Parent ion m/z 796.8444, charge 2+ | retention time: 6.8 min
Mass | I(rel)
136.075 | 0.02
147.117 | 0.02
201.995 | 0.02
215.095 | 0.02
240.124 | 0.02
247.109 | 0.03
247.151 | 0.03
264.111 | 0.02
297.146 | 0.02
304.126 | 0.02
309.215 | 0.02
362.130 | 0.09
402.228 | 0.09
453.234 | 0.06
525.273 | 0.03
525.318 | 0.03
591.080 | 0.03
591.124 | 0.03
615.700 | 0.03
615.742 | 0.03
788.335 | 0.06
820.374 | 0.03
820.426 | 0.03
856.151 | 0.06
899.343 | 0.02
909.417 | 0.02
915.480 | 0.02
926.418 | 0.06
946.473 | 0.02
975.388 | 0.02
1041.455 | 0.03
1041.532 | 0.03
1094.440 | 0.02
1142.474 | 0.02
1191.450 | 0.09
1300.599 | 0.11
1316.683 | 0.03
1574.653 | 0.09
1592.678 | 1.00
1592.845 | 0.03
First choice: [Acetyl]-SYSATDNHGTDTGPK
Est. probability: 90%
Elemental formula: C65H97N19O28; Theoretical neutral mass: 1591.6750 Da; Matched intensity: 64%; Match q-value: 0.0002; Order taken from the database: S1-Y2, S3-T5, N7-G9, T10-D11, T12-K15
Annotation: {"402.228": "y4", "926.418": "y9", "1041.455": "y10", "1300.599": "y13", "975.388": "b9", "1191.450": "b11", "909.417": "y9-17", "362.130": "b3-18", "788.335": "precursor-17(2+)", "1592.678": "precursor", "136.075": "immonium Y"}

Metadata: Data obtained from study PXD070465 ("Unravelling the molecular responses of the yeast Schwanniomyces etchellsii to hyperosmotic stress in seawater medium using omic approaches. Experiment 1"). The peptides result from digestion with trypsin. Measured on TripleTOF 6600+.